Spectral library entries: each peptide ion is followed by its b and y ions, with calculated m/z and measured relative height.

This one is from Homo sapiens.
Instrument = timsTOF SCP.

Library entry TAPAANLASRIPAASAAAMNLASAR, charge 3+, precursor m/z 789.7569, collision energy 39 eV
270.145 : 18 <b3>
333.188 : 100 <y3>
341.182 : 23 <b4>
404.225 : 14 <y4>
477.262 : 35 <b10^2+>
488.256 : 34 <y10^2+>
517.309 : 34 <y5>
531.772 : 39 <y11^2+>
533.804 : 45 <b11^2+>
617.849 : 29 <b13^2+>
631.352 : 31 <y6>
651.335 : 29 <y14^2+>
732.402 : 3 <b16^2+>
762.393 : 13 <y7>
767.920 : 29 <b17^2+>
785.928 : 24 <y16^2+>
803.439 : 25 <b18^2+>
829.444 : 42 <y17^2+>
833.430 : 26 <y8>
864.962 : 32 <y18^2+>
904.467 : 21 <y9>
921.504 : 35 <y19^2+>
953.516 : 12 <b10>
975.504 : 31 <y10>
1014.044 : 37 <y21^2+>
1049.563 : 28 <y22^2+>
1062.536 : 22 <y11>
1098.089 : 30 <y23^2+>
1133.573 : 18 <y12>
1204.610 : 16 <y13>
1301.663 : 20 <y14>

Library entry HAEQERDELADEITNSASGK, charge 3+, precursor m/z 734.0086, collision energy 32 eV
362.203 : 61 <y4>
376.178 : 81 <b6^2+>
466.204 : 82 <b4>
498.212 : 71 <b8^2+>
563.278 : 65 <y6>
590.273 : 85 <b10^2+>
647.787 : 76 <b11^2+>
664.326 : 54 <y7>
712.308 : 73 <b12^2+>
768.850 : 66 <b13^2+>
866.375 : 46 <b7>
876.395 : 100 <b15^2+>
955.430 : 87 <b17^2+>
998.946 : 99 <b18^2+>
1021.480 : 39 <y10>

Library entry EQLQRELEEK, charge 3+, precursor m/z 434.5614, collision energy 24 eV
276.155 : 43 <y2>
371.193 : 26 <b3>
402.217 : 93 <y6^2+>
405.198 : 25 <y3>
466.246 : 63 <y7^2+>
518.282 : 33 <y4>
522.788 : 100 <y8^2+>
578.286 : 11 <b9^2+>
586.817 : 32 <y9^2+>
647.325 : 4 <y5>
655.352 : 23 <b5>
784.395 : 26 <b6>
897.479 : 33 <b7>
931.484 : 11 <y7>